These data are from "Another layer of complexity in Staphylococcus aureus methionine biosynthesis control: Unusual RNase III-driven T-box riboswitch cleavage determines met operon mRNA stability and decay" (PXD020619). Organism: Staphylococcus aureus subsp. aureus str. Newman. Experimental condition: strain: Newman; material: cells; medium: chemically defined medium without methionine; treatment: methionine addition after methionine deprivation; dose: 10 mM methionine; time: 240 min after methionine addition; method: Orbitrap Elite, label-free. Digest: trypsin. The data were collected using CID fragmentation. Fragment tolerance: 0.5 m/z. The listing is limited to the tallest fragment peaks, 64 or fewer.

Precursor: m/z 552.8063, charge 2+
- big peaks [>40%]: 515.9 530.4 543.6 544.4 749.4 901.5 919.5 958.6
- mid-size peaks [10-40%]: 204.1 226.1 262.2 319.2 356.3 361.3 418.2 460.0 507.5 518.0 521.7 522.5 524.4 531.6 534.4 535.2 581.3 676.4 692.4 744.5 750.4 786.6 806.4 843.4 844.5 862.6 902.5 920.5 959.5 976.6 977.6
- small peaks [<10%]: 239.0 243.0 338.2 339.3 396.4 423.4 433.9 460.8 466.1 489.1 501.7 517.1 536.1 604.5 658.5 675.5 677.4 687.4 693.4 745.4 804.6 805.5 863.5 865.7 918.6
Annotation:
mz,ion
262.2,y2 +DK
361.3,y3 +V
524.4,y4 +Y
692.4,y6 +PA
749.4,y7 +G
862.6,y8 +I
919.5,y9 +G
243.0,b2 +[Carbamidomethyl]-KG
356.3,b3 +I
581.3,b6 +GPA
744.5,b7 +Y
843.4,b8 +V
958.6,b9 +D
675.5,y6-NH3
396.4,b4-NH3
543.6,precursor-H2O++
693.4,y6 iso1
745.4,b7 iso1
750.4,y7 iso1
863.5,y8 iso1
920.5,y9 iso1
959.5,b9 iso1
ID: [Carbamidomethyl]-KGIGPAYVDK, probability 40%; alternatively K[Carbamidomethyl]GIGPAYVDK, probability 30%
Observed mass: 1103.598 Da